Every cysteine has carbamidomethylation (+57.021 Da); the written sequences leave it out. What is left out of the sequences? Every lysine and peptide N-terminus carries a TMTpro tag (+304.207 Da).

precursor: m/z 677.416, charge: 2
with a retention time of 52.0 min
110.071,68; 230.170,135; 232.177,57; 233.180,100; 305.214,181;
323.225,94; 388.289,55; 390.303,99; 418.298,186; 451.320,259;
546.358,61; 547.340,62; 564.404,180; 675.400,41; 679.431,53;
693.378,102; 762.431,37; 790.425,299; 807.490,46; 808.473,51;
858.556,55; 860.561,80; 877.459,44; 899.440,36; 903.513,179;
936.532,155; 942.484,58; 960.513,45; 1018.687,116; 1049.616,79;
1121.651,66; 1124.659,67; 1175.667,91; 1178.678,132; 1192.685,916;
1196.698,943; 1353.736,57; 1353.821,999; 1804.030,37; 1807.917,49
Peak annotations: y1 451.320, y2 564.404, y3 679.431, y5 807.490, y6 936.532, b1 418.298, b2 547.340, b4 675.400, b5 790.425, b6 903.513, a1 390.303, a5 762.431, parent 1353.821, tag ion 305.214
Hits:
1) LEGADIK [98%]
Elemental formula: C48[13C]14H106N10[15N]4O18; Calculated mass: 1352.8161 Da; Bond coverage: 5 of 6; Precursor neutral mass: 1352.817 Da; Order taken from the database: G3-A4

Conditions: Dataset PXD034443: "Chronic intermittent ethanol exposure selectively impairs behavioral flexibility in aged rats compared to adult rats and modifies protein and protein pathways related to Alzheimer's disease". The sample analysed here came from Rattus norvegicus. Proteins were subjected to digestion with trypsin. Spectra were acquired on Q Exactive HF.